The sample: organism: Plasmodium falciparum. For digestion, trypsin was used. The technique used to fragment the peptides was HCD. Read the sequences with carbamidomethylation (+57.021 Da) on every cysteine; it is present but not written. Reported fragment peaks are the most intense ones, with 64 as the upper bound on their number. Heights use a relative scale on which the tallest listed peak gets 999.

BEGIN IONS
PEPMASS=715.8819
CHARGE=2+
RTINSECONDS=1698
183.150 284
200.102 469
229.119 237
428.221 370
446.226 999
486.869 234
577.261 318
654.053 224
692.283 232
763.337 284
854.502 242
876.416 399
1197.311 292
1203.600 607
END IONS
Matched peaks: [(229.119, "internal VE"), (428.221, "y4-H2O"), (446.226, "y4"), (577.261, "y5"), (692.283, "y6"), (763.337, "y7"), (854.502, "b8"), (876.416, "y8"), (1203.600, "y11")]
Proposed sequence: KVEVVLADMPSDK
Posterior probability: 99%
Elemental formula: C62H107N15O21S; Monoisotopic mass: 1429.7487 Da; Cleavages seen: 6 of 12; Precursor neutral mass: 1429.749 Da; Stretches of unproven order: K1-V2, E3-V5, P10-K13